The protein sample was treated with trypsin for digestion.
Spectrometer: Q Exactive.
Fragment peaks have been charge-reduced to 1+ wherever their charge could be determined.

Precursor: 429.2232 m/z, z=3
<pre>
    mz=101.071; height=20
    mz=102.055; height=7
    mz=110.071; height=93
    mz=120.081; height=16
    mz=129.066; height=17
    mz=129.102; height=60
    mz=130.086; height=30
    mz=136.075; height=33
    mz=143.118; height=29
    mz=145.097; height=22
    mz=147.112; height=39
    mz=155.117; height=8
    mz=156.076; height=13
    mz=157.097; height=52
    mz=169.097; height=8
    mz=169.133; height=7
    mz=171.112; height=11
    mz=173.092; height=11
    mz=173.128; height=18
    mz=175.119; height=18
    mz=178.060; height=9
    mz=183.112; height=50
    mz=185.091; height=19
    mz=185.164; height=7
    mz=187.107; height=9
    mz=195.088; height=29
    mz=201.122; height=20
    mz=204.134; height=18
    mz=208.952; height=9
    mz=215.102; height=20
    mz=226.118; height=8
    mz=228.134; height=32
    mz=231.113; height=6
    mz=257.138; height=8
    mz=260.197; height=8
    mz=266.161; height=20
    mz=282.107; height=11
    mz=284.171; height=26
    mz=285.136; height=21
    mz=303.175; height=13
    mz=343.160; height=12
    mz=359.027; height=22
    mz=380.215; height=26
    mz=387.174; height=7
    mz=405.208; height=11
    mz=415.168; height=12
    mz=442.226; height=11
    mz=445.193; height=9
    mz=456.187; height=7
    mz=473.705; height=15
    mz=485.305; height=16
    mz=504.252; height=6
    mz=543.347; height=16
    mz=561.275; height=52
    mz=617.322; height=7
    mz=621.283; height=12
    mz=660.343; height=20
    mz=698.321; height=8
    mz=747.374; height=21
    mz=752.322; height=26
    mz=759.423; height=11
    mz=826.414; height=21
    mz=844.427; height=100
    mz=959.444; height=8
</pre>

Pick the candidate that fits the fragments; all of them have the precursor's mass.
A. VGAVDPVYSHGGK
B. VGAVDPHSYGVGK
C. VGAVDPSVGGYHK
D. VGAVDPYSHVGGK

It is C, VGAVDPSVGGYHK.

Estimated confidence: secure, 99%
Annotated peaks: {"internal GA-CO": 101.07, "imm. H": 110.07, "internal GA": 129.07, "a(2)": 129.10, "y(1)-NH3": 130.09, "imm. Y": 136.08, "internal AV-CO": 143.12, "y(1)": 147.11, "b(2)": 157.10, "internal SV-H2O": 169.10, "internal AV": 171.11, "internal PS": 185.09, "internal SV": 187.11, "internal VD": 215.10, "b(3)": 228.13, "y(2)-H2O": 266.16, "y(2)": 284.17, "internal GAVD": 343.16, "internal GGYH": 415.17, "b(5)": 442.23, "y(4)": 504.25, "y(5)": 561.28, "y(6)": 660.34, "y(7)": 747.37, "y(8)-H2O": 826.41, "y(8)": 844.43, "y(9)": 959.44}